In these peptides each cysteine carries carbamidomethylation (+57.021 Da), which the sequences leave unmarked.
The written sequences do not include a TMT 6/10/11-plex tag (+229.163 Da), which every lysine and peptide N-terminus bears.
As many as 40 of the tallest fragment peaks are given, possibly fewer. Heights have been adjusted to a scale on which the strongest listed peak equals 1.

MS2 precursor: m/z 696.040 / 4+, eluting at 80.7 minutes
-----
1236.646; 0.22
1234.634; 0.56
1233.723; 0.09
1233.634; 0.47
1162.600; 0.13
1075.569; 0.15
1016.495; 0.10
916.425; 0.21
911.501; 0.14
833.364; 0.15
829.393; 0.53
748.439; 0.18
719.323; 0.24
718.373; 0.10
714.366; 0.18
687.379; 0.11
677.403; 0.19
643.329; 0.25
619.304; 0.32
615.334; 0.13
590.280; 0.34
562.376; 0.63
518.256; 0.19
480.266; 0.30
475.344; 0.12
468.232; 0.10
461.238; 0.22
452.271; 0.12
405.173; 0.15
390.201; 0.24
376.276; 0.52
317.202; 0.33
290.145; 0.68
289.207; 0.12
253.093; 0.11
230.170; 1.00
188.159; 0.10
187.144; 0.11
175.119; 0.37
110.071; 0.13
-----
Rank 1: CAEENCFM(+15.99)HHDEEEVTLDDR
Match confidence: very high
Formula: C109[13C]4H170N31[15N]O44S3; Share of listed intensity explained: 40%; Measured neutral mass: 2780.131 Da
Marked peaks:
mz,ion
110.071,imm H
175.119,y1
230.170,cleaved tag
290.145,y2
390.201,b1
405.173,y3
461.238,b2
518.256,y4
590.280,b3
619.304,y5
718.373,y6
719.323,b4
833.364,b5

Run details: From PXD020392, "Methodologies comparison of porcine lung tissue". This sample is of Sus scrofa domesticus origin. Sample details: material: lung tissue; tmt mix: control and hydrogen sulfide inhalation lung samples; fraction: fraction 4. The protease here was trypsin. How were the spectra acquired? On Orbitrap Fusion Lumos, using HCD.